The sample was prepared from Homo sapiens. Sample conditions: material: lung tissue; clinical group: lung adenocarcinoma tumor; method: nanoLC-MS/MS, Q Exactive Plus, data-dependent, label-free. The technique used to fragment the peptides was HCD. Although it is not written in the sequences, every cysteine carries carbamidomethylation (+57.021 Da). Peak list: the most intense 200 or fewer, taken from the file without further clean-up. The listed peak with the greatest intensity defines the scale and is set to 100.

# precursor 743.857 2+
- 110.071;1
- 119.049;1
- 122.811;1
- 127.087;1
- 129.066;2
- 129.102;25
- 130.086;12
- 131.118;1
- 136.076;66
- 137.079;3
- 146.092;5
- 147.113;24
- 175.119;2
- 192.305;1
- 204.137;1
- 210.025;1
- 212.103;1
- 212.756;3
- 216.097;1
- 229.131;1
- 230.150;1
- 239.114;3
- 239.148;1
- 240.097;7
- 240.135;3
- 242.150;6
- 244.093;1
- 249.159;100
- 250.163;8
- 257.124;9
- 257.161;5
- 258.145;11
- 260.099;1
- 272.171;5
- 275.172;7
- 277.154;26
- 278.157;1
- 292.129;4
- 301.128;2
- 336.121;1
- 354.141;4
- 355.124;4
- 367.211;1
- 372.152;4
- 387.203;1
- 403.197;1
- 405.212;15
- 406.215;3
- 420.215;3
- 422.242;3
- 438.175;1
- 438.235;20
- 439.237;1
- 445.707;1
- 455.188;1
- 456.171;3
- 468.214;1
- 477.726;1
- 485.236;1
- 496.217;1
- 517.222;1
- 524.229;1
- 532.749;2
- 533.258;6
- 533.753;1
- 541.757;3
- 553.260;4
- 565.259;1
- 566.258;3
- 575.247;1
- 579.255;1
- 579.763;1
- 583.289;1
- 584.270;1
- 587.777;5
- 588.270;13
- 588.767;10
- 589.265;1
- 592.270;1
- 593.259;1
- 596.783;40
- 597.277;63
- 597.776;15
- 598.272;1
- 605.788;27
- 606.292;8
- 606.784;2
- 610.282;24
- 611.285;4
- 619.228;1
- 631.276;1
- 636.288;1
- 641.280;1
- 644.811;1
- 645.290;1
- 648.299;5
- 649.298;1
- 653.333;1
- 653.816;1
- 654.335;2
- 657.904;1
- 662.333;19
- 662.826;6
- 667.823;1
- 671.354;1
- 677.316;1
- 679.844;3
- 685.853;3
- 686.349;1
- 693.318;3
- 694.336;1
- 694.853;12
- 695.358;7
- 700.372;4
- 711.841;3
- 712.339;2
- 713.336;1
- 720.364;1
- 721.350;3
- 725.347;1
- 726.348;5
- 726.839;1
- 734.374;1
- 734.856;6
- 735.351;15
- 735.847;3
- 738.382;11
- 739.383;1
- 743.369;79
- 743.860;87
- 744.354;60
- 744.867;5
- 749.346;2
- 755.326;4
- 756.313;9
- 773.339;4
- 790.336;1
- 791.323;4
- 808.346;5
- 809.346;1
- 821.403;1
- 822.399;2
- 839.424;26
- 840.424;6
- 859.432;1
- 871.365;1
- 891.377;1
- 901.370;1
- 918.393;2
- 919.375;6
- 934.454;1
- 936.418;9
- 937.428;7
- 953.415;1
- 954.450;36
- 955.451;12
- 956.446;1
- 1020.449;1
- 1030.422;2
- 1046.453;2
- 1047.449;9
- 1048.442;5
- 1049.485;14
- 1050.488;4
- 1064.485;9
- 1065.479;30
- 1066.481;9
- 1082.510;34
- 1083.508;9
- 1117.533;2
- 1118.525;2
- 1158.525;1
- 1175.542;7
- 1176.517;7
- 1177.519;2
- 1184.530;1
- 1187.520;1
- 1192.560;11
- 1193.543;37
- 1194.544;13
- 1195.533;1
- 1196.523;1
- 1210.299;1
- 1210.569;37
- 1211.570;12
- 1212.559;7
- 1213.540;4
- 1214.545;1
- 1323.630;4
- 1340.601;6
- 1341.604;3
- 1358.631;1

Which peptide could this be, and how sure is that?
YIQQDTKGDYQK
Chance of being right: 0.99

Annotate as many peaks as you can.
y1-H2O at 129.10, y1-NH3 at 130.09, immonium Y at 136.08, immonium Y isotope at 137.08, y1 at 147.11, QD-CO internal at 216.10, QQ-CO internal at 229.13, TK internal at 230.15, IQ internal at 242.15, QD internal at 244.09, a2 at 249.16, a2 isotope at 250.16, QQ internal at 257.12, y2-H2O at 257.16, y2-NH3 at 258.15, y2 at 275.17, b2 at 277.15, b2 isotope at 278.16, YQ internal at 292.13, GDY internal at 336.12, QQD internal at 372.15, b3-H2O at 387.20, b3 at 405.21, b3 isotope at 406.22, y7^2 at 420.22, y3 at 438.24, y3 isotope at 439.24, y8^2 at 477.73, IQQD internal at 485.24, y9-H2O^2 at 532.75, y9^2 at 541.76, y4 at 553.26, y5-H2O at 592.27, y5-NH3 at 593.26, y10-H2O^2 at 596.78, y10-NH3^2 at 597.28, y10-NH3^2 isotope at 597.78, y10^2 at 605.79, y10^2 isotope at 606.29, b10^2 at 606.78, y5 at 610.28, y5 isotope at 611.29, b5-NH3 at 631.28, b5 at 648.30, b5 isotope at 649.30, y11-NH3^2 at 653.82, y11^2 at 662.33, y6-H2O at 720.36, y6-NH3 at 721.35, precursor-H2O^2 at 734.86, precursor-NH3^2 at 735.35, precursor-NH3^2 isotope at 735.85, y6 at 738.38, y6 isotope at 739.38, precursor^2 at 743.86, b6 at 749.35, y7-NH3 at 822.40, y7 at 839.42, y7 isotope at 840.42, b7-H2O at 859.43, b8 at 934.45, y8 at 954.45, y8 isotope at 955.45, y8 2nd isotope at 956.45, b9 at 1049.49, b9 isotope at 1050.49, y9-NH3 at 1065.48, y9-NH3 isotope at 1066.48, y9 at 1082.51, y9 isotope at 1083.51, y10-H2O at 1192.56, y10-NH3 at 1193.54, y10-NH3 isotope at 1194.54, b10-NH3 at 1195.53, y10 at 1210.57, y10 isotope at 1211.57, b11 at 1340.60, b11 isotope at 1341.60

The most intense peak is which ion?
m/z 249.159 = a2; the first 2 residues (YI), charge 1+, minus CO.

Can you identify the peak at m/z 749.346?
At m/z 749.346 the ion is b6, which denotes the first 6 residues (YIQQDT), charge 1+.